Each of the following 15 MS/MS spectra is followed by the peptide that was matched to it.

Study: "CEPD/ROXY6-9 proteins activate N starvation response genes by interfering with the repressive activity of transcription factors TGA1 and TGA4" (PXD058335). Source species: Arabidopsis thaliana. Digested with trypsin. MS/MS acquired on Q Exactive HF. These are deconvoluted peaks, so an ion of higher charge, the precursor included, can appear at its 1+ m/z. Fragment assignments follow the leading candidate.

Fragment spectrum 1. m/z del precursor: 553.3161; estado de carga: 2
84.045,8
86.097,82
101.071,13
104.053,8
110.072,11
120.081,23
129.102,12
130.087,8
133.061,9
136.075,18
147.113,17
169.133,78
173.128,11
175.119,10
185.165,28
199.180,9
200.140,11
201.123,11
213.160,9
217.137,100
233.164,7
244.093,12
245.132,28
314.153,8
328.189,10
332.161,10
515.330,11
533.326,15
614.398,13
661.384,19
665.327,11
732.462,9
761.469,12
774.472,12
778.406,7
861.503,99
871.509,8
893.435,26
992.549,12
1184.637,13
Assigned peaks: y1 (147.113), y5 (533.326), y6 (661.384), y7 (774.472), y8 (861.503), y9 (992.549), b2 (245.132), b3 (332.161), y1-H2O (129.102), y1-NH3 (130.087), b3-H2O (314.153), a2 (217.137), internal SL-CO (173.128), internal LV-CO (185.165), internal SL (201.123), internal LV (213.160), imm(Q-NH3) (84.045), imm(L/I) (86.097), imm(Q) (101.071), imm(M) (104.053)
Putative peptide: LMSLQSSLVK
ID confidence: 99%
PTMs: none
Theoretical neutral mass: 1104.6213 Da
Matched intensity: 62%

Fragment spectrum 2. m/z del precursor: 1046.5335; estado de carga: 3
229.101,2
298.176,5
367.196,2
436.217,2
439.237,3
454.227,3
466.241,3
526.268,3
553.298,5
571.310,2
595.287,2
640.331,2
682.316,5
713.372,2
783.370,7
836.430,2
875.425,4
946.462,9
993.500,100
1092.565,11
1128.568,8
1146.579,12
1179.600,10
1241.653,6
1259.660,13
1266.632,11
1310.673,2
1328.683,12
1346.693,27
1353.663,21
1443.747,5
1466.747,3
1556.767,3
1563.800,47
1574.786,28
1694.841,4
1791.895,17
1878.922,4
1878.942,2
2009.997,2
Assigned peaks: y4 (466.241), y5 (595.287), y6 (682.316), y7 (783.370), y9 (993.500), y10 (1092.565), y11 (1179.600), y12 (1266.632), y13 (1353.663), y14 (1466.747), y15 (1563.800), y16 (1694.841), y17 (1791.895), y18 (1878.922), b8 (875.425), b9 (946.462), b11 (1146.579), b12 (1259.660), b13 (1346.693), b14 (1443.747), b15 (1574.786), b16^2 (836.430), b11-H2O (1128.568), b12-H2O (1241.653), b13-H2O (1328.683), b14-H2O^2 (713.372), b15-H2O (1556.767), internal PM (229.101), internal LSP (298.176), internal PMPI (439.237), internal PMPIS (526.268), internal PISSSV (571.310)
Putative peptide: KYNPDGSLAVTLSPMPISSSVPLTSEFGSR
ID confidence: 99%
PTMs: none
Theoretical neutral mass: 3136.5751 Da
Matched intensity: 95%

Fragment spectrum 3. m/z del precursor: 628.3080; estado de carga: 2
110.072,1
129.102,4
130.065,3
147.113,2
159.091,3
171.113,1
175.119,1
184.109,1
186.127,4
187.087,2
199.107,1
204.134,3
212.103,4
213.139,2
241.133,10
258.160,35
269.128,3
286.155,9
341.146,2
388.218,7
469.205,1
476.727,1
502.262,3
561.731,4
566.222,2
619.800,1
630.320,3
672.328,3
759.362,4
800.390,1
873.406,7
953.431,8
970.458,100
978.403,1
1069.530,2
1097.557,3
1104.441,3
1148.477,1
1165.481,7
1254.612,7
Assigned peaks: y1 (147.113), y2 (204.134), y4 (388.218), y5 (502.262), y6 (630.320), y7 (759.362), y8 (873.406), y9 (970.458), y10 (1069.530), b2 (286.155), y1-H2O (129.102), y9-NH3 (953.431), y9-H2O^2 (476.727), a2 (258.160), internal PN-CO (184.109), internal PN (212.103), internal PNE (341.146), internal PNEQ (469.205), imm(W) (159.091)
Putative peptide: WVPNEQNPSGK
ID confidence: 99%
PTMs: none
Theoretical neutral mass: 1254.5993 Da
Matched intensity: 76%

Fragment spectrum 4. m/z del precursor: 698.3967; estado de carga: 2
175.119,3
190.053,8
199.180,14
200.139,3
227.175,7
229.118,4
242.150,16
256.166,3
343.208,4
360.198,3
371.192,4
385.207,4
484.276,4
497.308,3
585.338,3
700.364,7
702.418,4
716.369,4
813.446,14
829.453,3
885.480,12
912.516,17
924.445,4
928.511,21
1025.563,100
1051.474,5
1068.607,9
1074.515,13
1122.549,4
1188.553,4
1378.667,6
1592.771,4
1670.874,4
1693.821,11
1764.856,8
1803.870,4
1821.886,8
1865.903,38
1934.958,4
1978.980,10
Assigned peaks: y1 (175.119), y3 (343.208), y5 (585.338), y6 (700.364), y7 (813.446), y8 (912.516), y10 (1068.607), b2 (229.118), b4 (385.207), b5 (484.276)
Putative peptide: IDVGVVIDLEPAR
ID confidence: 99%
PTMs: none
Theoretical neutral mass: 1394.7769 Da
Matched intensity: 18%

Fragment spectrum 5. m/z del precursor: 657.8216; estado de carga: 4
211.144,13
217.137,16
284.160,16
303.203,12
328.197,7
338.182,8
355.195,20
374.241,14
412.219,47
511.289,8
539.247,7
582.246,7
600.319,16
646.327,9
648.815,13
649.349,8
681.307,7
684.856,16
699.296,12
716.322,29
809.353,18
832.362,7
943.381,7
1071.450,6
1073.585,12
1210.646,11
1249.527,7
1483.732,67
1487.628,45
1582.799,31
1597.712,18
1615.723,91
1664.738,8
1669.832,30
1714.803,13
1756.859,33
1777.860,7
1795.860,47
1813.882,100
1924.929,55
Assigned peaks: y5 (646.327), y9 (1073.585), y10 (1210.646), y12^2 (684.856), y13 (1483.732), y14 (1582.799), y15 (1669.832), y16 (1756.859), y17 (1813.882), b7 (716.322), y17-H2O (1795.860), b7-NH3 (699.296)
Putative peptide: IGEQSSNVGSSVDGTHSVQLSQHFK
ID confidence: 90%
PTMs: none
Theoretical neutral mass: 2627.2576 Da
Matched intensity: 44%

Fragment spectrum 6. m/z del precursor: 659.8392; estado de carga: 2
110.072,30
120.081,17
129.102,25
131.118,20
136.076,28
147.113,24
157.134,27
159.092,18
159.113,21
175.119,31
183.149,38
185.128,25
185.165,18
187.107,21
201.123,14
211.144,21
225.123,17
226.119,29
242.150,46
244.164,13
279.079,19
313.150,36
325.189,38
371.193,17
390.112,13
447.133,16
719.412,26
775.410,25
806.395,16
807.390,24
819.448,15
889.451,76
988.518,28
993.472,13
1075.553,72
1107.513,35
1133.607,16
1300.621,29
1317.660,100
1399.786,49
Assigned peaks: y1 (175.119), y6 (775.410), y7 (889.451), y8 (988.518), y9 (1075.553), b3-H2O (226.119), b4-H2O (313.150), imm(F) (120.081)
Putative peptide: GSVSVNDPLFQR
ID confidence: 90%
PTMs: none
Theoretical neutral mass: 1317.6677 Da
Matched intensity: 27%

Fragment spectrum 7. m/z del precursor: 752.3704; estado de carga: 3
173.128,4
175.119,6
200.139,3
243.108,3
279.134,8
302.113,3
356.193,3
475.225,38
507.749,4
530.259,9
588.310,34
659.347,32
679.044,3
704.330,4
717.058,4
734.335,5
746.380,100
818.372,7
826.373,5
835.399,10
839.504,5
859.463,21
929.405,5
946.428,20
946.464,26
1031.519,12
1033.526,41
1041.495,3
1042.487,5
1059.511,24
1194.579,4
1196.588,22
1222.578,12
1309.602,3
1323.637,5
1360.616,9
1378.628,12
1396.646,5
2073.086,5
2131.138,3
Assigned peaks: y1 (175.119), y4 (475.225), y5 (588.310), y6 (659.347), y7 (746.380), y8 (859.463), y10 (1033.526), y11 (1196.588), b2 (200.139), b6 (704.330), b7 (818.372), b8 (946.428), b9 (1059.511), b9^2 (530.259), b10 (1222.578), b11 (1309.602), b12 (1396.646), b8-NH3 (929.405), b9-H2O (1041.495), b9-NH3 (1042.487), b12-H2O (1378.628), a9 (1031.519), a10 (1194.579), internal NQ (243.108), internal LNQ (356.193)
Putative peptide: AKEDM[Oxidation]LNQLYSSISAIGNER
ID confidence: 85%
Runners-up: SKEDMLNQLYSSISAIGNER (15%)
The evidence is split between these peptides.
PTMs: oxidation on M5
Theoretical neutral mass: 2254.0900 Da
Matched intensity: 81%

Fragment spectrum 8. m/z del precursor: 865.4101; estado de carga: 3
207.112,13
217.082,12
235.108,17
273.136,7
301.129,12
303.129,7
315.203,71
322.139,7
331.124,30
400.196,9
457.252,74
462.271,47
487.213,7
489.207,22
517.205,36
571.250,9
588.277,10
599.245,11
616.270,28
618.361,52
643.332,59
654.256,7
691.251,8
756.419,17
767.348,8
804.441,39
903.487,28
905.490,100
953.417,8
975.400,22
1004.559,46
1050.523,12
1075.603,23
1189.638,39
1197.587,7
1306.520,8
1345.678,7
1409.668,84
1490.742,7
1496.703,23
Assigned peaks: y3 (315.203), y4 (462.271), y6 (618.361), y7 (804.441), y8 (905.490), y9 (1004.559), y10 (1075.603), y11 (1189.638), b2 (217.082), b3 (331.124), b4 (517.205), b5 (616.270), b12 (1306.520), b5-NH3 (599.245), a3 (303.129), a4 (489.207), a5 (588.277), internal NW-CO (273.136), internal NW (301.129), internal NWV (400.196)
Putative peptide: SENWVSNTGESDVNAVTWGVFPAK
ID confidence: 99%
PTMs: none
Theoretical neutral mass: 2593.2085 Da
Matched intensity: 59%

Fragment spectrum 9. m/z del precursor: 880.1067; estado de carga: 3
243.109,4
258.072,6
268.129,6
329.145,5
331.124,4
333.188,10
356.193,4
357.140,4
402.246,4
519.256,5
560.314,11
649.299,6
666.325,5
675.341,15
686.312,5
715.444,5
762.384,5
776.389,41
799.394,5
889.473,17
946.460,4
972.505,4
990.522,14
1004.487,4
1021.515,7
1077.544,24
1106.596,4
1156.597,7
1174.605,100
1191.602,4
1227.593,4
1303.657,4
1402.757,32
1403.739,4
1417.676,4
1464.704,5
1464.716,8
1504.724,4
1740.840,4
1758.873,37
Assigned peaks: y3 (333.188), y5 (560.314), y6 (675.341), y7 (776.389), y8 (889.473), y9 (990.522), y10 (1077.544), y11 (1174.605), y12 (1303.657), y14 (1504.724), b5 (519.256), b6 (666.325), b9 (1021.515), b13 (1464.716), y9-H2O (972.505), y11-H2O (1156.597), b6-NH3 (649.299), b7-NH3 (762.384), b9-NH3 (1004.487), internal NQ (243.109), internal SNE (331.124), internal LNQ (356.193)
Putative peptide: LSGNFFLNQLSNEPSTLTDNISAR
ID confidence: 99%
PTMs: none
Theoretical neutral mass: 2637.3035 Da
Matched intensity: 68%

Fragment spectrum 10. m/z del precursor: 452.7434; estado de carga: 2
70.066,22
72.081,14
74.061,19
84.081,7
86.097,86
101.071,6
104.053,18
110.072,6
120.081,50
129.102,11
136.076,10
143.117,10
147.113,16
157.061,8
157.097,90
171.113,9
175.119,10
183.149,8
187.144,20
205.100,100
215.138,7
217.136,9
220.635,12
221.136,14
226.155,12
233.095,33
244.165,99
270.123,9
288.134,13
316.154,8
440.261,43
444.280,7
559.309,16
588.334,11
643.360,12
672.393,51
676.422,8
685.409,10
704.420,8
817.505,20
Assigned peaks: y1 (147.113), y2 (244.165), y4 (444.280), y5 (559.309), y6 (672.393), b2 (233.095), y1-H2O (129.102), y2-H2O (226.155), a1 (74.061), a2 (205.100), imm(P) (70.066), imm(K-NH3) (84.081), imm(L/I) (86.097), imm(M) (104.053)
Putative peptide: TMLDSIPK
ID confidence: 99%
PTMs: none
Theoretical neutral mass: 903.4736 Da
Matched intensity: 54%

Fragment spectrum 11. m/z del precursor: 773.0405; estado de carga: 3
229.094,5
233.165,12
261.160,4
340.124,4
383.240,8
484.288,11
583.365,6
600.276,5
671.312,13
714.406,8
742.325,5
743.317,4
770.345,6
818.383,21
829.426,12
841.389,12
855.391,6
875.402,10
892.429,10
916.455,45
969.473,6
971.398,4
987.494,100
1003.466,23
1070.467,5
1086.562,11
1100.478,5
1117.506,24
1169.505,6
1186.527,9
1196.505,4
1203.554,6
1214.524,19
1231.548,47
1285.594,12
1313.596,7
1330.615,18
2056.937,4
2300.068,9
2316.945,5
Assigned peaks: y3 (383.240), y4 (484.288), y7 (829.426), y8 (916.455), y9 (987.494), y10 (1086.562), y19 (2056.937), b2 (261.160), b5 (600.276), b6 (671.312), b7 (818.383), b8 (875.402), b9 (1003.466), b10 (1117.506), b11 (1231.548), b12 (1330.615), y9-H2O (969.473), b10-NH3 (1100.478), b11-NH3 (1214.524), b12-NH3 (1313.596), a2 (233.165), a11 (1203.554), internal NN (229.094), internal SHD (340.124)
Putative peptide: FISHDAFGQNNVASDMVTHVK
ID confidence: 99%
PTMs: none
Theoretical neutral mass: 2316.0957 Da
Matched intensity: 79%

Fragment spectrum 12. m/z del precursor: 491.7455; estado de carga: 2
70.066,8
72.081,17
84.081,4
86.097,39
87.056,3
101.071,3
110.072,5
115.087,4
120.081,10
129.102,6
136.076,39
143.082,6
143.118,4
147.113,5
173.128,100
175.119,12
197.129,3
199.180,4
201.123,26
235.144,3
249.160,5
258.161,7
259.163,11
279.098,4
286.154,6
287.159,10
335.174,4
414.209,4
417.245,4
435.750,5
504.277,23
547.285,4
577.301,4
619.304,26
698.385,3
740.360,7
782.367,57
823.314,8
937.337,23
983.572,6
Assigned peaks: y1 (175.119), y3 (417.245), y4 (504.277), y5 (619.304), y6 (782.367), b2 (201.123), y2-H2O (286.154), a2 (173.128), internal YD (279.098), imm(L/I) (86.097), imm(Y) (136.076)
Putative peptide: SLYDSLER
ID confidence: 99%
PTMs: none
Theoretical neutral mass: 981.4767 Da
Matched intensity: 64%

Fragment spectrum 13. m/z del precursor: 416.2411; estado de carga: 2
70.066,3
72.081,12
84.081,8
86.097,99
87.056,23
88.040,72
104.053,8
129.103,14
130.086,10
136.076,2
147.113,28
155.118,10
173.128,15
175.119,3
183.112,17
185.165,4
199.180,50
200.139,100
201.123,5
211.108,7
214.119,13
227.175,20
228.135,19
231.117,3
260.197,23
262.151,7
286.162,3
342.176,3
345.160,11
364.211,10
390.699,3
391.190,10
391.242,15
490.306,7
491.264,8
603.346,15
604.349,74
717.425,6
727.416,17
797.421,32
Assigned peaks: y1 (147.113), y2 (260.197), y3 (391.242), y4 (490.306), y5 (604.349), b2 (228.135), b3 (342.176), y1-H2O (129.103), y1-NH3 (130.086), b2-NH3 (211.108), a1 (87.056), a2 (200.139), internal NV (214.119), internal VM (231.117), internal NVM (345.160), imm(V) (72.081), imm(K-NH3) (84.081), imm(L/I) (86.097), imm(M) (104.053)
Putative peptide: NLNVMLK
ID confidence: 99%
PTMs: none
Theoretical neutral mass: 830.4684 Da
Matched intensity: 60%

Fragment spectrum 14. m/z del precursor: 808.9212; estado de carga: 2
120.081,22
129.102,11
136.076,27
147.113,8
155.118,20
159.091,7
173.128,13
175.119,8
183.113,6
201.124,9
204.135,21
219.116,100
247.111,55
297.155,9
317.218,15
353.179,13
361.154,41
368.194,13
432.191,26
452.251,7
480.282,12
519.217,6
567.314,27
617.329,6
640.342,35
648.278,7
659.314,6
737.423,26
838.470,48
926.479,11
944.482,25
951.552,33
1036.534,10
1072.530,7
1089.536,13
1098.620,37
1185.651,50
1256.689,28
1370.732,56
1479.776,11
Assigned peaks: y1 (147.113), y2 (204.135), y3 (317.218), y4 (480.282), y5 (567.314), y7 (737.423), y8 (838.470), y9 (951.552), y10 (1098.620), y11 (1185.651), y12 (1256.689), y13 (1370.732), b2 (247.111), b3 (361.154), b4 (432.191), y1-H2O (129.102), b2-CH4SO (183.113), b3-CH4SO (297.155), b4-CH4SO (368.194), b6-H2O (648.278), a2 (219.116), internal LS-CO (173.128), internal LS (201.124), imm(F) (120.081), imm(Y) (136.076)
Putative peptide: M[Oxidation]VNASFITGLSYLGK
ID confidence: 99%
PTMs: oxidation on M1
Theoretical neutral mass: 1615.8280 Da
Matched intensity: 79%

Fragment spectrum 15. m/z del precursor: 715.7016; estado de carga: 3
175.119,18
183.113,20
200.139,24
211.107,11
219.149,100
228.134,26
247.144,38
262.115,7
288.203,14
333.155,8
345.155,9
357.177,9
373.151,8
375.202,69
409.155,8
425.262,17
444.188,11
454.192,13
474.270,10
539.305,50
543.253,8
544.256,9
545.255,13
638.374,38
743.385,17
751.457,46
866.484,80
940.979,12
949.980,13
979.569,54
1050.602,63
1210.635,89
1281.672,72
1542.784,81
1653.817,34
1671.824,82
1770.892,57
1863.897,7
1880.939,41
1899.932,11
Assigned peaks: y1 (175.119), y2 (288.203), y3 (425.262), y4 (539.305), y5 (638.374), y6 (751.457), y7 (866.484), y8 (979.569), y9 (1050.602), y10 (1210.635), y11 (1281.672), y13^2 (743.385), y14 (1542.784), y15 (1671.824), y16 (1770.892), y17^2 (949.980), b2 (247.144), b3 (375.202), b4 (474.270), y15-H2O (1653.817), y17-H2O (1880.939), y17-H2O^2 (940.979), a2 (219.149), internal VQ-CO (200.139), internal VQ (228.134), internal GGFA (333.155), internal QVE (357.177)
Putative peptide: FVQVEGGFAC[Carbamidomethyl]ALDLVNHIR
ID confidence: 99%
PTMs: carbamidomethylation on C10
Theoretical neutral mass: 2144.0837 Da
Matched intensity: 90%
Source protein: Methylenetetrahydrofolate reductase (NADH) 1 (MTHFR1, Q9SE60)